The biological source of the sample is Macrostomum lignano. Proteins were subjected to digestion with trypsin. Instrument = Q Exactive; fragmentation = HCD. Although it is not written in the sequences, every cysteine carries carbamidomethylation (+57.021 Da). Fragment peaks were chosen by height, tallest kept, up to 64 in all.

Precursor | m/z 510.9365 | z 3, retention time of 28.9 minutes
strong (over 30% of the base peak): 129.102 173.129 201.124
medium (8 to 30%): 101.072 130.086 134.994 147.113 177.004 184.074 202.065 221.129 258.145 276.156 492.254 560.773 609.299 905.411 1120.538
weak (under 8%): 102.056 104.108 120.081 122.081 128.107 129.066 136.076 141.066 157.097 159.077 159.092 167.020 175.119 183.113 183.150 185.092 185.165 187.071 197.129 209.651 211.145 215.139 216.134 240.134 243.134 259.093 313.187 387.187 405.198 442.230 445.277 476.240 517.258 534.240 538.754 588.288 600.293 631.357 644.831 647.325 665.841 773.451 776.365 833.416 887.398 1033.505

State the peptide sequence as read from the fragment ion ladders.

Precursor m/z 510.9365, charge 3+, neutral mass 1529.788 Da.

y-ion series, C-terminus onward, starting at 19.018 (water plus a proton):
y1 147.113: +128.095 = K
y2 276.156: +129.043 = E
y3 405.198: +129.042 = E
y4 534.240: +129.042 = E
y5 647.325: +113.085 = L/I
y6 776.365: +129.040 = E
y7 905.411: +129.046 = E
y8 1033.505: +128.094 = K
y9 1120.538: +87.033 = S
Remainder from the last y ion to MH+: 410.26 = a gap (residues unknown)

Together the steps give [gap 410.26]SKEELEEEK, with each open stretch written as its mass. L = Leu or Ile.

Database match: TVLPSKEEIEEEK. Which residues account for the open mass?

- TVLP: calculated 410.253, observed 410.26
Its calculated mass is 1529.782 Da, and the precursor gives 1529.788.

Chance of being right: 0.99
Matched peaks: 102.056 imm(E), 129.102 y1-H2O, 130.086 y1-NH3, 147.113 y1, 157.097 int. PS-CO, 173.129 a2, 183.113 b2-H2O, 183.150 int. LP-CO, 185.092 int. PS, 201.124 b2, 211.145 int. LP, 215.139 int. EI-CO, 216.134 int. SK, 243.134 int. EI, 258.145 y2-H2O, 259.093 int. EE, 276.156 y2, 313.187 int. PSK, 387.187 y3-H2O, 405.198 y3, 442.230 int. PSKE, 517.258 y8^2+, 534.240 y4, 560.773 y9^2+, 600.293 y10-H2O^2+, 609.299 y10^2+, 647.325 y5, 665.841 y11^2+, 776.365 y6, 887.398 y7-H2O, 905.411 y7, 1033.505 y8, 1120.538 y9